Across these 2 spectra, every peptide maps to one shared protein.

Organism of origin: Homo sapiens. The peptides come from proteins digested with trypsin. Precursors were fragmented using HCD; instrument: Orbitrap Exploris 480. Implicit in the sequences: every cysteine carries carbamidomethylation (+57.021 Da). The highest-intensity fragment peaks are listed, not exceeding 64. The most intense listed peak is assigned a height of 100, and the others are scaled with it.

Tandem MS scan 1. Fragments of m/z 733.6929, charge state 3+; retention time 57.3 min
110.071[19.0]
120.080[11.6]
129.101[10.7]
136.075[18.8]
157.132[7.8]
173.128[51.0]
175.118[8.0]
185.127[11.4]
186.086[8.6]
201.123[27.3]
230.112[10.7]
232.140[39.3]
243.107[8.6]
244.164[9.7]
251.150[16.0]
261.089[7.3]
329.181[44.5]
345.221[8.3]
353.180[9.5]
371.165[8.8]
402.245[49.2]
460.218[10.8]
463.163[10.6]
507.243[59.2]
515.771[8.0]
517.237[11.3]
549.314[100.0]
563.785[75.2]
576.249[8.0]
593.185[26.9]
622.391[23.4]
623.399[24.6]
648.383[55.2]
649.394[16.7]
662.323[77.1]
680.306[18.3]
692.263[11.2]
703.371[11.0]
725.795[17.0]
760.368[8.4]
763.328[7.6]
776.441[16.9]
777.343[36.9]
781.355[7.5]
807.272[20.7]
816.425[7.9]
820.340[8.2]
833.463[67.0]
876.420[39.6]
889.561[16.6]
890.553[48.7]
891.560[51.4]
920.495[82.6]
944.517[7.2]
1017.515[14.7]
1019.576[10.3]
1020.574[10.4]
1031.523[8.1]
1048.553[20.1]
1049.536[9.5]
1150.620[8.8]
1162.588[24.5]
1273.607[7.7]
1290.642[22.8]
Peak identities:
imm F 120.080
imm Y 136.075
a2 173.128
y1 175.118
internal QG 186.086
b2 201.123
internal TQ 230.112
y2 232.140
internal NQ 243.107
b3 329.181
y3 345.221
internal QGAN 371.165
y4 402.245
b4 460.218
y10-H2O^2 515.771
b5 517.237
y5 549.314
y6 648.383
b6 680.306
y7 776.441
b7 781.355
y8-NH3 816.425
y8 833.463
y9 920.495
y10-NH3 1031.523
y10 1048.553
y11 1162.588
y13 1290.642
Peptide: SLQMGYTQGANQSGQVFGLGR - 0.99

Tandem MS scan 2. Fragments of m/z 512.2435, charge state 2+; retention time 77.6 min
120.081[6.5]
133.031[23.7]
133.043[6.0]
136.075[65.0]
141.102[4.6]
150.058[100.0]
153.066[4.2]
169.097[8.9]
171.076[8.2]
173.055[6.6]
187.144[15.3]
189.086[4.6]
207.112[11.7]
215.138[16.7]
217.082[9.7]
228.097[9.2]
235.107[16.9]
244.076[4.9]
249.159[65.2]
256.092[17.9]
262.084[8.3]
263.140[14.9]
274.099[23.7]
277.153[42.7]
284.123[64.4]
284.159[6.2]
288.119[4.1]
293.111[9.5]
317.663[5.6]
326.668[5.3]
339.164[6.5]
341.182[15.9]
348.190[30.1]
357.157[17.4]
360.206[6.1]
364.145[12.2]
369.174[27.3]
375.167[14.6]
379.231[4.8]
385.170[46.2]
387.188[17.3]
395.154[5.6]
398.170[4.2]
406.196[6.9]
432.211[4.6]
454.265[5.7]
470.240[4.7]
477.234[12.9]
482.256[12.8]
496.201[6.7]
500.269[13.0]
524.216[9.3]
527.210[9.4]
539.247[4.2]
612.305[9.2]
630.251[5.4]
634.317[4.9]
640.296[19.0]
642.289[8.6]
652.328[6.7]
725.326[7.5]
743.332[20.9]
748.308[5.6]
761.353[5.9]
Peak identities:
imm C(cam) 133.043
y1 150.058
b2 173.055
b3-H2O 256.092
y2 263.140
b3 274.099
internal LCT-H2O 357.157
b4-H2O 369.174
internal LCT 375.167
b4 387.188
b5-H2O 482.256
b5 500.269
y4 524.216
b6-H2O 642.289
b7-H2O 743.332
b7 761.353
Peptide: DGTILCTLM - 0.99

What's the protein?
Calponin-2 (CNN2, Q99439).

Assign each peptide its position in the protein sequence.
DGTILCTLM (56-64), SLQMGYTQGANQSGQVFGLGR (246-266).

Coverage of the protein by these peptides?
The peptides cover 30 of the 309 residues, i.e. 10%.